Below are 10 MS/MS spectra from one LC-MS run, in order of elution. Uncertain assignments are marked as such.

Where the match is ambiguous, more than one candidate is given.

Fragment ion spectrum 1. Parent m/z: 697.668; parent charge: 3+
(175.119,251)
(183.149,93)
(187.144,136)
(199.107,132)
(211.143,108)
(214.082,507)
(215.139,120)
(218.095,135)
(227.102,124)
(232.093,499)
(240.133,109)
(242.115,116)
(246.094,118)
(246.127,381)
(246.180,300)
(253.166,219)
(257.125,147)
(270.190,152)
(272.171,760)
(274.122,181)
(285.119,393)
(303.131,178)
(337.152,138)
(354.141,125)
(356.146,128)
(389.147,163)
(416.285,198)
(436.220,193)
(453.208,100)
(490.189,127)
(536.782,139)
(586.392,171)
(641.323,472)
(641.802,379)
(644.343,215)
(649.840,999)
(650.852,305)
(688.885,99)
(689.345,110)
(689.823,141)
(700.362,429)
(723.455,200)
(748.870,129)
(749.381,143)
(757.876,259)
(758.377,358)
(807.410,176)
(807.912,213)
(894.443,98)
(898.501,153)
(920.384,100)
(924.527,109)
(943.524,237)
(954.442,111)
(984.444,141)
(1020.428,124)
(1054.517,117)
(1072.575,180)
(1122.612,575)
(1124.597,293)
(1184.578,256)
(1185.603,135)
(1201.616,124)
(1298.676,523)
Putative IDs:
#1 SGSAC(pam)VDTPEEGYHAVAVVK via the M+1 peak, confident
Bond coverage: 13 of 19 | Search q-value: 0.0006 | Residues the ladder does not order: S1-S3, G12-Y13, A15-V16, A17-V18, V19-K20
Labelled peaks:
(175.119,251) ?
(183.149,93) ?
(187.144,136) ?
(199.107,132) internal-TP
(211.143,108) ?
(214.082,507) b3-H2O
(215.139,120) ?
(218.095,135) ?
(227.102,124) internal-PE
(232.093,499) b3
(240.133,109) ?
(242.115,116) ?
(246.094,118) ?
(246.127,381) internal-C(pam)V-CO
(246.180,300) y2
(253.166,219) ?
(257.125,147) ?
(270.190,152) ?
(272.171,760) ?
(274.122,181) internal-C(pam)V
(285.119,393) b4-H2O
(303.131,178) b4
(337.152,138) ?
(354.141,125) ?
(356.146,128) internal-PEE
(389.147,163) internal-C(pam)VD
(416.285,198) y4
(436.220,193) ?
(453.208,100) ?
(490.189,127) ?
(536.782,139) ?
(586.392,171) y6
(641.323,472) y12-NH3^2
(641.802,379) ?
(644.343,215) ?
(649.840,999) y12^2
(650.852,305) ?
(688.885,99) ?
(689.345,110) ?
(689.823,141) ?
(700.362,429) y13^2
(723.455,200) y7
(748.870,129) y14-H2O^2
(749.381,143) ?
(757.876,259) y14^2
(758.377,358) y14^2 M+1
(807.410,176) y15^2
(807.912,213) y15^2 M+1
(894.443,98) y16^2
(898.501,153) ?
(920.384,100) ?
(924.527,109) ?
(943.524,237) y9
(954.442,111) ?
(984.444,141) ?
(1020.428,124) ?
(1054.517,117) ?
(1072.575,180) y10
(1122.612,575) ?
(1124.597,293) ?
(1184.578,256) y11-NH3
(1185.603,135) ?
(1201.616,124) y11
(1298.676,523) y12

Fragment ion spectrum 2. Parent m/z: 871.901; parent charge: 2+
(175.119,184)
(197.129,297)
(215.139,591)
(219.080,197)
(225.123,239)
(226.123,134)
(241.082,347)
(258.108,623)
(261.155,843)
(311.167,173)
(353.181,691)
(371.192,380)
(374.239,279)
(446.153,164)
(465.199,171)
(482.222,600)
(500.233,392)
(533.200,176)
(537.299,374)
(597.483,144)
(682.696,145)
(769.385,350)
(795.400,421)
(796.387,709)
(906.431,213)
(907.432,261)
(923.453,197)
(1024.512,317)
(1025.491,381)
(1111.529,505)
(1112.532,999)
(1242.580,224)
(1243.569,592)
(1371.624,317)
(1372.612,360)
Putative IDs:
#1 ELQEMSTQGSNYINK via the M+1 peak, possible
#2 ELQEMSTQGSN(deam)YINK, unlikely
#3 ELQEMSTQ(deam)GSNYINK, unlikely
Labelled peaks, taking the likeliest candidate:
(175.119,184) ?
(197.129,297) ?
(215.139,591) a2
(219.080,197) internal-MS
(225.123,239) b2-H2O
(226.123,134) ?
(241.082,347) ?
(258.108,623) internal-QE
(261.155,843) y2
(311.167,173) ?
(353.181,691) b3-H2O
(371.192,380) b3
(374.239,279) y3
(446.153,164) ?
(465.199,171) ?
(482.222,600) b4-H2O
(500.233,392) b4
(533.200,176) ?
(537.299,374) y4
(597.483,144) ?
(682.696,145) ?
(769.385,350) ?
(795.400,421) y7
(796.387,709) ?
(906.431,213) y8-NH3
(907.432,261) y8-NH3 M+1
(923.453,197) y8
(1024.512,317) y9
(1025.491,381) ?
(1111.529,505) y10
(1112.532,999) y10 M+1
(1242.580,224) y11
(1243.569,592) ?
(1371.624,317) y12
(1372.612,360) ?

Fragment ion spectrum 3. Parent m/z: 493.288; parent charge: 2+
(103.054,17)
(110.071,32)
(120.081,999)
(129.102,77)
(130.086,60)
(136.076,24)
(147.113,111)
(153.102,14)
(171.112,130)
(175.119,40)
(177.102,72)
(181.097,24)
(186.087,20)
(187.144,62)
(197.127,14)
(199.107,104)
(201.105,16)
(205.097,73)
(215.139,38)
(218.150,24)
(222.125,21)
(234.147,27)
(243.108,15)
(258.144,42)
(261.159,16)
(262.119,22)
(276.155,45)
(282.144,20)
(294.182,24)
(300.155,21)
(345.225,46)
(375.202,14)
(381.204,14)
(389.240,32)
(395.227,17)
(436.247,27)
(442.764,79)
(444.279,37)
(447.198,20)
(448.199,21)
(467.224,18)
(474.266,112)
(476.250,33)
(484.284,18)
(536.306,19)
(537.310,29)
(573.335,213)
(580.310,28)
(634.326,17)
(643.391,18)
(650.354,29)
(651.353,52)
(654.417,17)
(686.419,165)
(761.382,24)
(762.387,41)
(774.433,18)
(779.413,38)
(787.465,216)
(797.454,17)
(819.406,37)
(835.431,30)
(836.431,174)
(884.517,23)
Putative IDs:
#1 TPTLVEIGR, confident
Bond coverage: 7 of 8 | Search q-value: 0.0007 | Specificity: one end was not made by the enzyme | Residues the ladder does not order: I7-G8
Labelled peaks:
(103.054,17) ?
(110.071,32) ?
(120.081,999) ?
(129.102,77) ?
(130.086,60) ?
(136.076,24) ?
(147.113,111) ?
(153.102,14) ?
(171.112,130) a2
(175.119,40) y1
(177.102,72) ?
(181.097,24) b2-H2O
(186.087,20) ?
(187.144,62) ?
(197.127,14) ?
(199.107,104) b2
(201.105,16) ?
(205.097,73) ?
(215.139,38) ?
(218.150,24) ?
(222.125,21) ?
(234.147,27) ?
(243.108,15) ?
(258.144,42) ?
(261.159,16) ?
(262.119,22) ?
(276.155,45) ?
(282.144,20) b3-H2O
(294.182,24) ?
(300.155,21) b3
(345.225,46) y3
(375.202,14) ?
(381.204,14) ?
(389.240,32) ?
(395.227,17) b4-H2O
(436.247,27) ?
(442.764,79) y8^2
(444.279,37) ?
(447.198,20) ?
(448.199,21) ?
(467.224,18) ?
(474.266,112) y4
(476.250,33) ?
(484.284,18) prec-H2O^2
(536.306,19) ?
(537.310,29) ?
(573.335,213) y5
(580.310,28) ?
(634.326,17) ?
(643.391,18) ?
(650.354,29) ?
(651.353,52) ?
(654.417,17) ?
(686.419,165) y6
(761.382,24) ?
(762.387,41) ?
(774.433,18) ?
(779.413,38) ?
(787.465,216) y7
(797.454,17) ?
(819.406,37) ?
(835.431,30) ?
(836.431,174) ?
(884.517,23) y8

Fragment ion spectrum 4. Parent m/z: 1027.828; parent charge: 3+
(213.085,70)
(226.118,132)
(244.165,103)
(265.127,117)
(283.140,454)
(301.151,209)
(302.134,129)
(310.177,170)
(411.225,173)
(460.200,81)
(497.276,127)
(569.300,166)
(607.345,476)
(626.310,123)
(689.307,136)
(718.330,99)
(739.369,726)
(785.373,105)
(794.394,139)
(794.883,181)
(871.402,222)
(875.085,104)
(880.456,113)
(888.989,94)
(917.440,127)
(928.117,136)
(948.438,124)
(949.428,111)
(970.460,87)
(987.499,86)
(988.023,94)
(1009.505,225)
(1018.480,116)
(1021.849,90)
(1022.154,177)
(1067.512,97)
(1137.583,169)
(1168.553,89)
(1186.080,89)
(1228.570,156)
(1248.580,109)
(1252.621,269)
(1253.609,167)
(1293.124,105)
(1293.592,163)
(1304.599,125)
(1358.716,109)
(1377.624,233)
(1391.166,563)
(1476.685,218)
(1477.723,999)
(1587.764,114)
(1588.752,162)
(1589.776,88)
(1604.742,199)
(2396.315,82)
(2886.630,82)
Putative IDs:
#1 DGKPVESGFTTEEVQPQN(deam)KESWPVTYK, confident
Bond coverage: 16 of 26 | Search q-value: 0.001 | Residues the ladder does not order: D1-K3, P4-V5, S7-F9, T11-E12, P16-Q17, S21-W22, P23-V24, Y26-K27
Labelled peaks:
(213.085,70) ?
(226.118,132) internal-QP
(244.165,103) ?
(265.127,117) ?
(283.140,454) b3-H2O
(301.151,209) b3
(302.134,129) ?
(310.177,170) y2
(411.225,173) y3
(460.200,81) ?
(497.276,127) b5
(569.300,166) y9^2
(607.345,476) y5
(626.310,123) b6
(689.307,136) b13^2
(718.330,99) ?
(739.369,726) y12^2
(785.373,105) ?
(794.394,139) y13-H2O^2
(794.883,181) y13-NH3^2
(871.402,222) ?
(875.085,104) ?
(880.456,113) y7
(888.989,94) ?
(917.440,127) b9
(928.117,136) ?
(948.438,124) ?
(949.428,111) ?
(970.460,87) ?
(987.499,86) ?
(988.023,94) ?
(1009.505,225) y8
(1018.480,116) b10
(1021.849,90) ?
(1022.154,177) prec-NH3^3
(1067.512,97) ?
(1137.583,169) y9
(1168.553,89) ?
(1186.080,89) ?
(1228.570,156) y21^2
(1248.580,109) b12
(1252.621,269) y10
(1253.609,167) ?
(1293.124,105) y22^2
(1293.592,163) ?
(1304.599,125) ?
(1358.716,109) ?
(1377.624,233) b13
(1391.166,563) y24^2
(1476.685,218) b14
(1477.723,999) y12
(1587.764,114) y13-H2O
(1588.752,162) y13-NH3
(1589.776,88) ?
(1604.742,199) b15
(2396.315,82) ?
(2886.630,82) ?

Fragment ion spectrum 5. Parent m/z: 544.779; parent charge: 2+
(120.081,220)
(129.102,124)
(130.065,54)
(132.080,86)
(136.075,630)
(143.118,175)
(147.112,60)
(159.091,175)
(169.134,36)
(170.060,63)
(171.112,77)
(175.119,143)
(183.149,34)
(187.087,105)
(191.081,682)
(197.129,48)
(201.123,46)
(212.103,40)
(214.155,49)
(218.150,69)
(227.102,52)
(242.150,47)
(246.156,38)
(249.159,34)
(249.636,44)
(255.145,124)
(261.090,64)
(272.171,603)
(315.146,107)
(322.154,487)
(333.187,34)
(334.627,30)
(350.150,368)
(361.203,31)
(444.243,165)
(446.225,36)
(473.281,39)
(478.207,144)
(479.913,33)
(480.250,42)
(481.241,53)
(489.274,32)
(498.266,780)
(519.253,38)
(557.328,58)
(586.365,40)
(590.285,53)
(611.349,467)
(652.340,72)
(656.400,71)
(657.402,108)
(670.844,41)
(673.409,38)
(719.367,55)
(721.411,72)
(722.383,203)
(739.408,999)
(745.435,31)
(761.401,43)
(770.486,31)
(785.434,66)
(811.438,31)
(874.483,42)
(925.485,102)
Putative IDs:
#1 YWQLPEPR, confident
Bond coverage: 6 of 7 | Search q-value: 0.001 | Specificity: one end was not made by the enzyme | Residues the ladder does not order: P5-E6
Labelled peaks:
(120.081,220) ?
(129.102,124) ?
(130.065,54) ?
(132.080,86) ?
(136.075,630) Imm-Y
(143.118,175) ?
(147.112,60) ?
(159.091,175) Imm-W
(169.134,36) ?
(170.060,63) ?
(171.112,77) ?
(175.119,143) y1
(183.149,34) ?
(187.087,105) ?
(191.081,682) ?
(197.129,48) ?
(201.123,46) ?
(212.103,40) ?
(214.155,49) internal-QL-CO
(218.150,69) ?
(227.102,52) internal-PE
(242.150,47) internal-QL
(246.156,38) ?
(249.159,34) ?
(249.636,44) y4^2
(255.145,124) y2-NH3
(261.090,64) ?
(272.171,603) y2
(315.146,107) internal-WQ
(322.154,487) a2
(333.187,34) ?
(334.627,30) ?
(350.150,368) b2
(361.203,31) y6-H2O^2
(444.243,165) ?
(446.225,36) ?
(473.281,39) ?
(478.207,144) b3
(479.913,33) ?
(480.250,42) y4-H2O
(481.241,53) y4-NH3
(489.274,32) ?
(498.266,780) y4
(519.253,38) ?
(557.328,58) ?
(586.365,40) ?
(590.285,53) ?
(611.349,467) y5
(652.340,72) ?
(656.400,71) ?
(657.402,108) ?
(670.844,41) ?
(673.409,38) ?
(719.367,55) ?
(721.411,72) ?
(722.383,203) y6-NH3
(739.408,999) y6
(745.435,31) ?
(761.401,43) ?
(770.486,31) ?
(785.434,66) ?
(811.438,31) ?
(874.483,42) ?
(925.485,102) y7

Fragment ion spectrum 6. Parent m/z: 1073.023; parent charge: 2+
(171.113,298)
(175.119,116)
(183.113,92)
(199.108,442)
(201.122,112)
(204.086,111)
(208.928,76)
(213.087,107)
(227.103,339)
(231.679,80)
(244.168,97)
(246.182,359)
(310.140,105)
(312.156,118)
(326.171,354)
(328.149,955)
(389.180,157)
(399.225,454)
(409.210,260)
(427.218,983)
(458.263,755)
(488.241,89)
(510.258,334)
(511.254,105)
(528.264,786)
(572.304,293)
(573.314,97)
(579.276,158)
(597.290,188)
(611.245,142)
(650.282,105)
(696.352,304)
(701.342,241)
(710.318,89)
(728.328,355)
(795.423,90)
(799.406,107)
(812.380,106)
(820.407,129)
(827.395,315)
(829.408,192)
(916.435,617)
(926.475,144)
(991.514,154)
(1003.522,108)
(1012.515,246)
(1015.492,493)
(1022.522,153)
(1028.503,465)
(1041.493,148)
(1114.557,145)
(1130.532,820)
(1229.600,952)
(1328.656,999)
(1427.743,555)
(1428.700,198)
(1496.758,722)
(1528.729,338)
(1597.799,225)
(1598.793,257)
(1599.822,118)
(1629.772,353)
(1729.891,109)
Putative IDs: no reliable match

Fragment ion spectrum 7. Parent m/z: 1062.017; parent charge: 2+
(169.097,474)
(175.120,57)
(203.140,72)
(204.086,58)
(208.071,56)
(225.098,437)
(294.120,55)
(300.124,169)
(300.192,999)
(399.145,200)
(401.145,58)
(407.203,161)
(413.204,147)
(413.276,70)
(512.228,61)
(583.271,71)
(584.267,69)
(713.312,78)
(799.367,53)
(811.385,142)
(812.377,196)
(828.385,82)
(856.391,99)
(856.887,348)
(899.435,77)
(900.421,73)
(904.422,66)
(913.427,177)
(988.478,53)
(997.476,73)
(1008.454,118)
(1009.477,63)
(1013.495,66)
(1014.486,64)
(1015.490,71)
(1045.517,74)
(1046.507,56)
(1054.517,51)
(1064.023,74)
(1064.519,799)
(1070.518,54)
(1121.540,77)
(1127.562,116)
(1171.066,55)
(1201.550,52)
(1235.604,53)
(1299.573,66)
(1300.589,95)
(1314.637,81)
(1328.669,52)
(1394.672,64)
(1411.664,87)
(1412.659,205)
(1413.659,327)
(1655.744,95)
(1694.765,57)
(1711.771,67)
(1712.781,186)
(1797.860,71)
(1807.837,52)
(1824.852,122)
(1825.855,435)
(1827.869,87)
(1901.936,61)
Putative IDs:
#1 SHC(pam)IAEVKEDDLPSDLPAL, confident
Bond coverage: 9 of 18 | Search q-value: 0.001 | Specificity: one end was not made by the enzyme | Residues the ladder does not order: S1-H2, E6-V7, K8-L12, P13-D15, A18-L19
Labelled peaks:
(169.097,474) ?
(175.120,57) ?
(203.140,72) y2
(204.086,58) ?
(208.071,56) ?
(225.098,437) b2
(294.120,55) ?
(300.124,169) ?
(300.192,999) y3
(399.145,200) b3
(401.145,58) ?
(407.203,161) ?
(413.204,147) internal-DLPS
(413.276,70) y4
(512.228,61) b4
(583.271,71) b5
(584.267,69) ?
(713.312,78) ?
(799.367,53) ?
(811.385,142) b7
(812.377,196) ?
(828.385,82) ?
(856.391,99) ?
(856.887,348) ?
(899.435,77) ?
(900.421,73) ?
(904.422,66) ?
(913.427,177) ?
(988.478,53) ?
(997.476,73) ?
(1008.454,118) ?
(1009.477,63) ?
(1013.495,66) ?
(1014.486,64) ?
(1015.490,71) ?
(1045.517,74) ?
(1046.507,56) ?
(1054.517,51) ?
(1064.023,74) ?
(1064.519,799) ?
(1070.518,54) ?
(1121.540,77) ?
(1127.562,116) ?
(1171.066,55) ?
(1201.550,52) ?
(1235.604,53) ?
(1299.573,66) ?
(1300.589,95) ?
(1314.637,81) ?
(1328.669,52) ?
(1394.672,64) ?
(1411.664,87) b12
(1412.659,205) ?
(1413.659,327) ?
(1655.744,95) ?
(1694.765,57) ?
(1711.771,67) ?
(1712.781,186) ?
(1797.860,71) ?
(1807.837,52) ?
(1824.852,122) ?
(1825.855,435) ?
(1827.869,87) ?
(1901.936,61) ?

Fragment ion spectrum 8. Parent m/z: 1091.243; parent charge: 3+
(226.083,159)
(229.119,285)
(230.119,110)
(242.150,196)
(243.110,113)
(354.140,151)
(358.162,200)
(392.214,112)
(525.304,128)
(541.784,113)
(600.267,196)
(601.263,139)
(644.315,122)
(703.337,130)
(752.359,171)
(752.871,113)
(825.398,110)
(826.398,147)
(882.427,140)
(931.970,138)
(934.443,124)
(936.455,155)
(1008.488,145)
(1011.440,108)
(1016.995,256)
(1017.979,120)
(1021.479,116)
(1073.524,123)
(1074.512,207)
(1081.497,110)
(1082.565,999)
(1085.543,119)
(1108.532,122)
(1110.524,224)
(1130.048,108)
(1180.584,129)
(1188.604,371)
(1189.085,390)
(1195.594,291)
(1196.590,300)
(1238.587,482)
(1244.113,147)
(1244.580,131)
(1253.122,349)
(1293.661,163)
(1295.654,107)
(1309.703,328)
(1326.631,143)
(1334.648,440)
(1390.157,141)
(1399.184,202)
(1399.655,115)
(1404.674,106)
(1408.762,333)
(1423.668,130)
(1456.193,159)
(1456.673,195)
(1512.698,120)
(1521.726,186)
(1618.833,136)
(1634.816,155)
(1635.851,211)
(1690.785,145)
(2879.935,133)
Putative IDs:
#1 ETWTGHIGEVQPSVLQVVNLPIVEHSVC(pam)K via the M+2 peak, likely
#2 ETWTGHIGEVQPSVLQ(deam)VVNLPIVEHSVC(pam)K via the M+1 peak, unlikely
The 1 Da shift has two readings: isotope or deamidation.
Labelled peaks, taking the likeliest candidate:
(226.083,159) ?
(229.119,285) ?
(230.119,110) ?
(242.150,196) ?
(243.110,113) ?
(354.140,151) internal-EHS
(358.162,200) ?
(392.214,112) ?
(525.304,128) internal-PSVLQ
(541.784,113) y9^2
(600.267,196) ?
(601.263,139) ?
(644.315,122) y5
(703.337,130) ?
(752.359,171) b14-H2O^2
(752.871,113) b14-NH3^2
(825.398,110) b7
(826.398,147) b7 M+1
(882.427,140) b8
(931.970,138) ?
(934.443,124) ?
(936.455,155) ?
(1008.488,145) ?
(1011.440,108) b9
(1016.995,256) ?
(1017.979,120) ?
(1021.479,116) ?
(1073.524,123) ?
(1074.512,207) ?
(1081.497,110) ?
(1082.565,999) y9
(1085.543,119) ?
(1108.532,122) ?
(1110.524,224) b10
(1130.048,108) ?
(1180.584,129) ?
(1188.604,371) ?
(1189.085,390) ?
(1195.594,291) ?
(1196.590,300) ?
(1238.587,482) b11
(1244.113,147) ?
(1244.580,131) ?
(1253.122,349) ?
(1293.661,163) ?
(1295.654,107) ?
(1309.703,328) y11
(1326.631,143) ?
(1334.648,440) ?
(1390.157,141) ?
(1399.184,202) ?
(1399.655,115) ?
(1404.674,106) b13-H2O
(1408.762,333) y12
(1423.668,130) ?
(1456.193,159) ?
(1456.673,195) ?
(1512.698,120) ?
(1521.726,186) b14
(1618.833,136) y14-NH3
(1634.816,155) b15
(1635.851,211) ?
(1690.785,145) ?
(2879.935,133) ?

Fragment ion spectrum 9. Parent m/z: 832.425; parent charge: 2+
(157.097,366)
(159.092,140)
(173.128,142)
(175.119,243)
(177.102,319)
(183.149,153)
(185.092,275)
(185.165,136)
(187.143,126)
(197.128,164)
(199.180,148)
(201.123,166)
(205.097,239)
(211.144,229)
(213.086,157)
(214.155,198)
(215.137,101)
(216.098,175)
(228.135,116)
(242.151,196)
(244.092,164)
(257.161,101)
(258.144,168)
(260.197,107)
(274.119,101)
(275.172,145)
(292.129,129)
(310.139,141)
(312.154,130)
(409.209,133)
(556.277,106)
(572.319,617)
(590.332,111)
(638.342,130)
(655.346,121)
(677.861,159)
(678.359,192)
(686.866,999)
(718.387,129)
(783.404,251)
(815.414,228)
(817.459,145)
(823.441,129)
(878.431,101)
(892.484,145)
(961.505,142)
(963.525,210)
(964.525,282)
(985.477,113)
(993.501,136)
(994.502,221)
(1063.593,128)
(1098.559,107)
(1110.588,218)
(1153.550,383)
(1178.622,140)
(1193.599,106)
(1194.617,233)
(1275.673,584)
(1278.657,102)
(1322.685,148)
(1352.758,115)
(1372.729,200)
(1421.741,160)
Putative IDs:
#1 GFSPPDVFVQW(ox)LQK, likely
Labelled peaks:
(157.097,366) ?
(159.092,140) Imm-W
(173.128,142) ?
(175.119,243) ?
(177.102,319) a2
(183.149,153) ?
(185.092,275) ?
(185.165,136) ?
(187.143,126) ?
(197.128,164) ?
(199.180,148) ?
(201.123,166) ?
(205.097,239) b2
(211.144,229) ?
(213.086,157) ?
(214.155,198) ?
(215.137,101) ?
(216.098,175) ?
(228.135,116) ?
(242.151,196) ?
(244.092,164) ?
(257.161,101) y2-H2O
(258.144,168) y2-NH3
(260.197,107) ?
(274.119,101) b3-H2O
(275.172,145) y2
(292.129,129) b3
(310.139,141) internal-PPD
(312.154,130) internal-PDV
(409.209,133) internal-PPDV
(556.277,106) internal-PPDVF
(572.319,617) y4-H2O
(590.332,111) y4
(638.342,130) y10^2
(655.346,121) internal-PPDVFV
(677.861,159) y11-H2O^2
(678.359,192) y11-NH3^2
(686.866,999) y11^2
(718.387,129) y5
(783.404,251) ?
(815.414,228) ?
(817.459,145) y6
(823.441,129) ?
(878.431,101) ?
(892.484,145) ?
(961.505,142) ?
(963.525,210) ?
(964.525,282) y7
(985.477,113) ?
(993.501,136) ?
(994.502,221) ?
(1063.593,128) y8
(1098.559,107) ?
(1110.588,218) ?
(1153.550,383) ?
(1178.622,140) y9
(1193.599,106) ?
(1194.617,233) ?
(1275.673,584) y10
(1278.657,102) ?
(1322.685,148) ?
(1352.758,115) ?
(1372.729,200) y11
(1421.741,160) ?

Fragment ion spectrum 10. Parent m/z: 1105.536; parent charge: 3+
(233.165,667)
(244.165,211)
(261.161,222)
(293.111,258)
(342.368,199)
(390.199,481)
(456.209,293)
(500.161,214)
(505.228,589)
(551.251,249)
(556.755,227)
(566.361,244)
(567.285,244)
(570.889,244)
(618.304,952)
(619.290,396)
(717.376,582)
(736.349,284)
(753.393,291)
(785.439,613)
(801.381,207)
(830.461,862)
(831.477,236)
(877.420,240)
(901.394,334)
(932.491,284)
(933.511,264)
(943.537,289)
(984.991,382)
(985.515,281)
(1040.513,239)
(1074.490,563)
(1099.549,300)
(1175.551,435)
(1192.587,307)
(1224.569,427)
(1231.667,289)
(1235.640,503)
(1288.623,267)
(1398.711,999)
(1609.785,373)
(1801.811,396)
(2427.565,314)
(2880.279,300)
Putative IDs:
#1 FINDYGTHYITSGSMGGIYEYILVLDNEK via the M+2 peak, probable
Bond coverage: 11 of 28 | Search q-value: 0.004 | Residues the ladder does not order: F1-I2, N3-I10, T11-G17, E20-Y21, N27-K29
Labelled peaks:
(233.165,667) a2
(244.165,211) ?
(261.161,222) b2
(293.111,258) internal-YE
(342.368,199) ?
(390.199,481) y3
(456.209,293) ?
(500.161,214) ?
(505.228,589) y4
(551.251,249) ?
(556.755,227) ?
(566.361,244) ?
(567.285,244) ?
(570.889,244) ?
(618.304,952) y5
(619.290,396) ?
(717.376,582) y6
(736.349,284) ?
(753.393,291) ?
(785.439,613) ?
(801.381,207) ?
(830.461,862) y7
(831.477,236) ?
(877.420,240) ?
(901.394,334) b17^2
(932.491,284) ?
(933.511,264) ?
(943.537,289) y8
(984.991,382) ?
(985.515,281) ?
(1040.513,239) ?
(1074.490,563) ?
(1099.549,300) ?
(1175.551,435) ?
(1192.587,307) ?
(1224.569,427) b10
(1231.667,289) ?
(1235.640,503) y10
(1288.623,267) ?
(1398.711,999) y11
(1609.785,373) ?
(1801.811,396) b17
(2427.565,314) ?
(2880.279,300) ?

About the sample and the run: Proteins were subjected to digestion with trypsin. Peptides were fragmented with HCD and the spectra were recorded on Orbitrap Exploris 240.